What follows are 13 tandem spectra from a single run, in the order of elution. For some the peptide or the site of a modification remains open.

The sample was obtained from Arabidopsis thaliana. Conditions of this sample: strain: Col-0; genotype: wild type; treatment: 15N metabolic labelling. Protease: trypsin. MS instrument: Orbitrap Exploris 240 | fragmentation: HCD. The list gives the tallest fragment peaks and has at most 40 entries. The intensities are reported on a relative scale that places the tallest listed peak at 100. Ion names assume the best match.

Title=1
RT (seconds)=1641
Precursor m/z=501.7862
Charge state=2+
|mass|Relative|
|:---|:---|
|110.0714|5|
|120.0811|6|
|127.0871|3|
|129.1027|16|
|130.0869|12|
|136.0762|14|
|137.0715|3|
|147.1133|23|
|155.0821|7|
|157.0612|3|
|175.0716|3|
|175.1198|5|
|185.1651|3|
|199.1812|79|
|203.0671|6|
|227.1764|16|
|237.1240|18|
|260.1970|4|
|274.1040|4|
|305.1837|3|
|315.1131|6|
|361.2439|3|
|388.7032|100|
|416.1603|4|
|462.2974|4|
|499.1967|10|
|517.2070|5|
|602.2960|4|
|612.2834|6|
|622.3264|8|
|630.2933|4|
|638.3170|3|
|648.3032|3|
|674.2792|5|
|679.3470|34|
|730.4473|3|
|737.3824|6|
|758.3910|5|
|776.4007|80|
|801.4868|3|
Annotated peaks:
* 127.0871 = PG-CO internal
* 129.1027 = y1-H2O
* 130.0869 = y1-NH3
* 147.1133 = y1
* 155.0821 = PG internal
* 199.1812 = a2
* 227.1764 = b2
* 260.1970 = y2
* 315.1131 = PGC[Carbamidomethyl] internal
* 361.2439 = y3
* 388.7032 = y7 2+
* 416.1603 = PGC[Carbamidomethyl]T internal
* 462.2974 = y4
* 517.2070 = PGC[Carbamidomethyl]TT internal
* 622.3264 = y5
* 630.2933 = PGC[Carbamidomethyl]TTL internal
* 679.3470 = y6
* 758.3910 = y7-H2O
* 776.4007 = y7
Proposed peptide: LLPGC[Carbamidomethyl]TTLK
Certainty: near certain
Not ruled out: none close
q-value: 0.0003

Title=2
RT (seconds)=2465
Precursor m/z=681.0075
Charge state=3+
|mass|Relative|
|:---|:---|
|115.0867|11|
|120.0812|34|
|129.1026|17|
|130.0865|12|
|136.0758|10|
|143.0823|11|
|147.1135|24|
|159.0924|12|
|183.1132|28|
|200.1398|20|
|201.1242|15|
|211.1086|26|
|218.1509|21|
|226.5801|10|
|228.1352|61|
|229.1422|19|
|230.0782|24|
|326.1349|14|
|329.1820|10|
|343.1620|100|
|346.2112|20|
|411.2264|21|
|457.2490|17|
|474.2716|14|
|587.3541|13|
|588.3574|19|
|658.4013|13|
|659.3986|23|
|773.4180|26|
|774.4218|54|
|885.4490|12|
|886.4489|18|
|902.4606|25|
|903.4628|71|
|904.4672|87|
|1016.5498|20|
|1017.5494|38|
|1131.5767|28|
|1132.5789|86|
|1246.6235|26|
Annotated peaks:
* 115.0867 = a2
* 143.0823 = b2
* 343.1620 = b4
Proposed peptide: AAAEC[Carbamidomethyl]AQIALGHC[Carbamidomethyl]SLLEAR
Certainty: toss-up
Not ruled out: AGRSQLAEGQAGERPPEC[Carbamidomethyl]K (long shot)
Another sequence also explains some of the peaks.

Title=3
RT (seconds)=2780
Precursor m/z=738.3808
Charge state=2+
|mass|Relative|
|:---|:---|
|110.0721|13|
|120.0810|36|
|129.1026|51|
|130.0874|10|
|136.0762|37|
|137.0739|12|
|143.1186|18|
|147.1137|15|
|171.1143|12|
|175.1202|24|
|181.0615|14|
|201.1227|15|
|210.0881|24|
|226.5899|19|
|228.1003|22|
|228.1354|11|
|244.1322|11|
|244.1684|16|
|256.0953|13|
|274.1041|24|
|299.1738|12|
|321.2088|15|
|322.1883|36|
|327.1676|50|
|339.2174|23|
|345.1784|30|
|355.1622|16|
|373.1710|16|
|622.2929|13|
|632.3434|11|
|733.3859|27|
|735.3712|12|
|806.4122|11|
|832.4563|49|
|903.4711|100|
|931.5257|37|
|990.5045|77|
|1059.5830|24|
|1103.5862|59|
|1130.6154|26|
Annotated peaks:
* 120.0810 = imm F
* 175.1202 = y1
* 201.1227 = LS internal
* 256.0953 = b3-H2O
* 274.1041 = b3
* 299.1738 = LQG internal
* 322.1883 = y2
* 355.1622 = b4-H2O
* 373.1710 = b4
* 622.2929 = y5
* 735.3712 = y6
* 806.4122 = y7
* 903.4711 = y8
* 990.5045 = y9
* 1103.5862 = y10
Proposed peptide: ESGVLSPALQGDFR
Certainty: near certain
Not ruled out: none close
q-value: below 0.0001
Probable co-eluting peptide: ASSVAQVVTSLQER (2+, m/z 737.90): b4 345.1784, y6 733.3859, y7 832.4563, y8 931.5257, y9 1059.5830, y10 1130.6154

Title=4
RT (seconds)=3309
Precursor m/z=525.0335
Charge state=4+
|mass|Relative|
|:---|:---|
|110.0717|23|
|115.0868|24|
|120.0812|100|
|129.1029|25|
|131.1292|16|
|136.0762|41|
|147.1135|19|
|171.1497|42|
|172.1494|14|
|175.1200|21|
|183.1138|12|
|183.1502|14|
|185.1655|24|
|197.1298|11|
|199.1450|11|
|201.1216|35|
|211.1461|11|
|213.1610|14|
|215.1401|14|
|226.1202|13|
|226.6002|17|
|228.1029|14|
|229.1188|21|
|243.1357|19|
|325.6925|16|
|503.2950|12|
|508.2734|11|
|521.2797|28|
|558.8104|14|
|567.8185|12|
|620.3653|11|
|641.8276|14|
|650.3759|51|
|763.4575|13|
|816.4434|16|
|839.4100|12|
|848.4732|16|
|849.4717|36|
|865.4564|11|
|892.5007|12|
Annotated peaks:
* 110.0717 = imm H
* 120.0812 = imm F
* 136.0762 = imm Y
* 175.1200 = y1
* 521.2797 = y8 2+
* 816.4434 = y6
Proposed peptide: KPFLVNELDPQYLLHDR
Certainty: toss-up
Not ruled out: none close

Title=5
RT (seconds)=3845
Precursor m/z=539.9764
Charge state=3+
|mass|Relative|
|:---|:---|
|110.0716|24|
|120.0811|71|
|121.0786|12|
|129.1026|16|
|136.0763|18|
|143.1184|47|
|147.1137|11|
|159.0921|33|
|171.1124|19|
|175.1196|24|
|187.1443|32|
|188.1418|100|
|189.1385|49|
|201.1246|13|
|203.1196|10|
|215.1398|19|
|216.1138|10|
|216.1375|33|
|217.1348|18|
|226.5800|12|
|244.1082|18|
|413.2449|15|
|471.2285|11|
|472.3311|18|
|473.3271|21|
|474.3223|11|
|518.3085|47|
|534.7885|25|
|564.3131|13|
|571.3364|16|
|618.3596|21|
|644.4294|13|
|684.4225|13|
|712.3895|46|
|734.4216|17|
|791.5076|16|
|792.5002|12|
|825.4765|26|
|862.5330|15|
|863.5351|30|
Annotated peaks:
* 120.0811 = b2-NH3 2+
* 175.1196 = y1
* 564.3131 = y4
* 571.3364 = b5
* 684.4225 = b6
* 734.4216 = y6
Proposed peptide: VRPAFLAEGLELFR
Certainty: very likely
Not ruled out: none close
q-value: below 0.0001

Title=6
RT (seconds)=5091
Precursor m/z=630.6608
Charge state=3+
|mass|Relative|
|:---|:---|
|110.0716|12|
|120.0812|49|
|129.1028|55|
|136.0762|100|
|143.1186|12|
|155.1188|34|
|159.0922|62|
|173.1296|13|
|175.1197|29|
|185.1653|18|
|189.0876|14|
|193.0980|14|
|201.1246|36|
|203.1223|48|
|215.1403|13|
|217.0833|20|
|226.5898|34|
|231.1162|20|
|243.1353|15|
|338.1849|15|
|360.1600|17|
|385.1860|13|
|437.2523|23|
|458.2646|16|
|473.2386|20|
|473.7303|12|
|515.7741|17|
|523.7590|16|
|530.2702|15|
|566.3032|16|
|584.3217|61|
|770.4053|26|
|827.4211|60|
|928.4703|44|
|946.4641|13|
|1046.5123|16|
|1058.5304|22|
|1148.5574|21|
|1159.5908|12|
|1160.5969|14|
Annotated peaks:
* 120.0812 = imm F
* 136.0762 = imm Y
* 159.0922 = imm W
* 175.1197 = y1
* 203.1223 = a2
* 215.1403 = EL-CO internal
* 231.1162 = b2
* 243.1353 = EL internal
* 338.1849 = y2
* 360.1600 = b3
* 437.2523 = y3
* 584.3217 = y4
* 770.4053 = y5
* 827.4211 = y6
* 928.4703 = y7
* 1148.5574 = y9
Proposed peptide: VMELVGLGYTGWFVYR
Certainty: near certain
Not ruled out: none close
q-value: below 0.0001

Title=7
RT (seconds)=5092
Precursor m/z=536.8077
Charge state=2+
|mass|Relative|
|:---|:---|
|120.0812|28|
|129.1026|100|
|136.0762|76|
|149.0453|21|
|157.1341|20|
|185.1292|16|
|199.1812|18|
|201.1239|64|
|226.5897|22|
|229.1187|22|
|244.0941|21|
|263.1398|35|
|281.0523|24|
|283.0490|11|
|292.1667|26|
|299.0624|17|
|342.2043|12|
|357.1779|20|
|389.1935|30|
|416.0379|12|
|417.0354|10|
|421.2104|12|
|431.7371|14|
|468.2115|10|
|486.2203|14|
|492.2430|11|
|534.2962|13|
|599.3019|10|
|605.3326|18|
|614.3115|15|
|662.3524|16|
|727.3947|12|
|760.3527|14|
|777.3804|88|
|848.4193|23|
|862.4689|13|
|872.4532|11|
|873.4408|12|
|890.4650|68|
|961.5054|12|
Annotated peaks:
* 129.1026 = y1-H2O
* 614.3115 = y6-NH3
* 727.3947 = b7
Proposed peptide: QVLTVEGAQK
Certainty: toss-up
Not ruled out: none close

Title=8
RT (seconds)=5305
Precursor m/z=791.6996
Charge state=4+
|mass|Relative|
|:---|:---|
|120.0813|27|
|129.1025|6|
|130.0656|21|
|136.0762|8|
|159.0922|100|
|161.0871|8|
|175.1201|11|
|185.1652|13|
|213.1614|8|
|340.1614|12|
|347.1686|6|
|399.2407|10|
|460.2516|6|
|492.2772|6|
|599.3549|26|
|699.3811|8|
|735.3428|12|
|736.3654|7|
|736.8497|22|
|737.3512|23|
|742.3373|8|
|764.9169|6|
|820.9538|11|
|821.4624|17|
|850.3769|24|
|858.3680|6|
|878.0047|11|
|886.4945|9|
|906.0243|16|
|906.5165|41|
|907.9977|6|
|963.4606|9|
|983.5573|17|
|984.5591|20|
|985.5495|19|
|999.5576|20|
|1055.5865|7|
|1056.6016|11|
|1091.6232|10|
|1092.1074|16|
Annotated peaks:
* 120.0813 = imm F
* 129.1025 = y1-H2O
* 159.0922 = imm W
* 492.2772 = y10 2+
* 599.3549 = y6
* 820.9538 = b14 2+
* 821.4624 = b14 2+ 13C
* 886.4945 = y9
* 906.0243 = b16 2+
* 983.5573 = y10
* 984.5591 = y10 13C
* 1055.5865 = b18 2+
Proposed peptide: NWLRRDLNVVGFGLIGWLAPSSIPAINGK
Certainty: toss-up
Not ruled out: none close

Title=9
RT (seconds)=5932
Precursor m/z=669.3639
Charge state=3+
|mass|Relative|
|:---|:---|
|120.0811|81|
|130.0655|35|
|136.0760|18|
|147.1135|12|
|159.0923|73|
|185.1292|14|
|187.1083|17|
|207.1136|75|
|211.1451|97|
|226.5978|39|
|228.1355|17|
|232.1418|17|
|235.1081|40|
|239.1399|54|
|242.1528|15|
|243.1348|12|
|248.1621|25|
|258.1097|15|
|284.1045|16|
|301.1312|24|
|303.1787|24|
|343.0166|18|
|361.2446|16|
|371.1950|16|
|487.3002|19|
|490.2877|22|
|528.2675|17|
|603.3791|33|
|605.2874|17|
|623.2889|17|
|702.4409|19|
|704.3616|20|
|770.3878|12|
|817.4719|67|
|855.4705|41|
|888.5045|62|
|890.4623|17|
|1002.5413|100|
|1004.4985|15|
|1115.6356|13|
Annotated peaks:
* 120.0811 = imm F
* 147.1135 = y1
* 159.0923 = imm W
* 185.1292 = LA internal
* 207.1136 = a2
* 228.1355 = NL internal
* 235.1081 = b2
* 242.1528 = IQ internal
* 243.1348 = IE internal
* 248.1621 = y2
* 258.1097 = QE internal
* 301.1312 = WN internal
* 361.2446 = y3
* 371.1950 = IQE internal
* 490.2877 = y4
* 603.3791 = y5
* 605.2874 = b5
* 702.4409 = y6
* 704.3616 = b6
* 817.4719 = y7
* 888.5045 = y8
* 1004.4985 = b8
* 1115.6356 = y10
Proposed peptide: SFIQEVWNLADVIEITK selected as M+1
Certainty: very likely
Not ruled out: none close

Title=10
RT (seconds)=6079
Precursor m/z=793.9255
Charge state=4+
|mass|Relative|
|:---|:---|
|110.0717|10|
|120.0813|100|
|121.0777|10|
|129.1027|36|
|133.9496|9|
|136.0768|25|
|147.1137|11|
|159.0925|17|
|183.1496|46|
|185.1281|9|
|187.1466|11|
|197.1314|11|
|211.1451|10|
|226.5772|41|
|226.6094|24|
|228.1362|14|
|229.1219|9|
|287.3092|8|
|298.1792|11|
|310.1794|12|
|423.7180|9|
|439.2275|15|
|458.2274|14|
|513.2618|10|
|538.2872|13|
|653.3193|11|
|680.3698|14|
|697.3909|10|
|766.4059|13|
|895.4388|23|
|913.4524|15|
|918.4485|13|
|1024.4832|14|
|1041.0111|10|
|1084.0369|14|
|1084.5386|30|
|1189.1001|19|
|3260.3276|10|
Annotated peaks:
* 110.0717 = imm H
* 120.0813 = imm F
* 129.1027 = a2
* 136.0768 = imm Y
* 147.1137 = y1
* 183.1496 = PI-CO internal
* 185.1281 = LA internal
* 197.1314 = VP internal
* 211.1451 = PI internal
* 228.1362 = NL internal
* 298.1792 = PIS internal
* 310.1794 = y2
* 439.2275 = y3
* 513.2618 = b5
* 538.2872 = y4
* 653.3193 = y5
* 680.3698 = b7-NH3
* 697.3909 = b7
* 766.4059 = y6
* 895.4388 = y7
* 1024.4832 = y8
* 1084.0369 = y18 2+
* 1084.5386 = y18 2+ 13C
* 1189.1001 = y20 2+
Proposed peptide: GVENLLAVPISFVSEHIETLEEIDVEYK
Certainty: very likely
Not ruled out: none close
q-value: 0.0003

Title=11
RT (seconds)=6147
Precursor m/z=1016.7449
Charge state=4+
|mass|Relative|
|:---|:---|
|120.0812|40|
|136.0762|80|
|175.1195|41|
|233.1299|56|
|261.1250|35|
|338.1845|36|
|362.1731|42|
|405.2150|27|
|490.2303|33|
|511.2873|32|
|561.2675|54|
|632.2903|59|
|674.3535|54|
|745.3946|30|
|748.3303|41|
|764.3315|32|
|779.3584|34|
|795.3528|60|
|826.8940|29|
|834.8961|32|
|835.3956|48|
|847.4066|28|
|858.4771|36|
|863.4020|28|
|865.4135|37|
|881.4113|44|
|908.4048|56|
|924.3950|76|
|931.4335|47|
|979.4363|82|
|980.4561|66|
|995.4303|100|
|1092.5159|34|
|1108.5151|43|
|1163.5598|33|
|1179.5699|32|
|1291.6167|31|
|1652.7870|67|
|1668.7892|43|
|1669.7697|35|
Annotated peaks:
* 120.0812 = imm F
* 136.0762 = imm Y
* 175.1195 = y1
* 338.1845 = y2
* 362.1731 = PYT internal
* 405.2150 = LQY internal
* 490.2303 = PYTGA internal
* 511.2873 = PATLQ internal
* 561.2675 = PYTGAA internal
* 674.3535 = PATLQY internal
* 764.3315 = b7-H2O
* 779.3584 = y5
* 826.8940 = y14 2+
* 863.4020 = b8-H2O
* 881.4113 = b8
* 908.4048 = y6
* 979.4363 = y7
* 1092.5159 = y8
* 1163.5598 = y9
* 1291.6167 = y11
* 1652.7870 = y14
Proposed peptide: GAM[Oxidation]EYTIVVAETADSPATLQYLAPYTGAALAEYFMYR
Certainty: very likely
Not ruled out: GAMEYTIVVAETADSPATLQYLAPYTGAALAEYFM[Oxidation]YR (long shot)
Too few site-determining ions to place the modification firmly.

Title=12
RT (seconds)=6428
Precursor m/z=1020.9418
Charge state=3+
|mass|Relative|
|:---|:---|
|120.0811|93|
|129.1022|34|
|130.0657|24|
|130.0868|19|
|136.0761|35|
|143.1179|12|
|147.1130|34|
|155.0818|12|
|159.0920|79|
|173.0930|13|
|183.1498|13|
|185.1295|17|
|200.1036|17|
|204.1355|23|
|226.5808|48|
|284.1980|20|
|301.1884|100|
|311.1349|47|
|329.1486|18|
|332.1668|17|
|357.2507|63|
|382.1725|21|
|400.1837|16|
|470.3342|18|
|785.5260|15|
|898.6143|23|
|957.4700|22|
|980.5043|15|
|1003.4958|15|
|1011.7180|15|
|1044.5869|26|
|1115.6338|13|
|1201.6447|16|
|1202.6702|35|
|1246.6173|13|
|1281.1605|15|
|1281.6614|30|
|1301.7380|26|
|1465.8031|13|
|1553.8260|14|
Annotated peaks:
* 120.0811 = imm F
* 129.1022 = y1-H2O
* 130.0868 = y1-NH3
* 136.0761 = imm Y
* 143.1179 = a2
* 147.1130 = y1
* 284.1980 = b3
* 357.2507 = y3
* 470.3342 = y4
* 785.5260 = b7
* 898.6143 = b8
* 1044.5869 = y10
* 1115.6338 = y11
* 1202.6702 = y12
* 1301.7380 = y13
Proposed peptide: GLLLKFLILGGGSLLTYVSATSTGEVLPIK
Certainty: very likely
Not ruled out: none close
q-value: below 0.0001

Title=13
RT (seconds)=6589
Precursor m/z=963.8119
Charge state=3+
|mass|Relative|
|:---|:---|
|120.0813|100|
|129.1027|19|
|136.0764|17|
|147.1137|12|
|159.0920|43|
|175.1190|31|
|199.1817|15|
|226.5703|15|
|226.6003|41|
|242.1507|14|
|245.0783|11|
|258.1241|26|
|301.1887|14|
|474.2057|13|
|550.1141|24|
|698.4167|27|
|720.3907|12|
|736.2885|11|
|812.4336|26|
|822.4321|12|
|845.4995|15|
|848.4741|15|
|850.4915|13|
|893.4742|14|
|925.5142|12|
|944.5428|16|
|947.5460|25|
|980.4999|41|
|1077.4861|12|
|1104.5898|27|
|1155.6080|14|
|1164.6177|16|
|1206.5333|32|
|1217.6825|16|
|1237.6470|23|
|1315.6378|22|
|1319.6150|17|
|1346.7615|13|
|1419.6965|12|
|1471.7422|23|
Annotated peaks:
* 120.0813 = imm F
* 175.1190 = y1
* 812.4336 = y6
* 925.5142 = y7
* 1077.4861 = b9
* 1155.6080 = y9
* 1206.5333 = b10
* 1315.6378 = y10
* 1319.6150 = b11
* 1471.7422 = y12
Proposed peptide: RDLFEDSVDEIVGVC[Carbamidomethyl]TEIFETFLR
Certainty: very likely
Not ruled out: none close
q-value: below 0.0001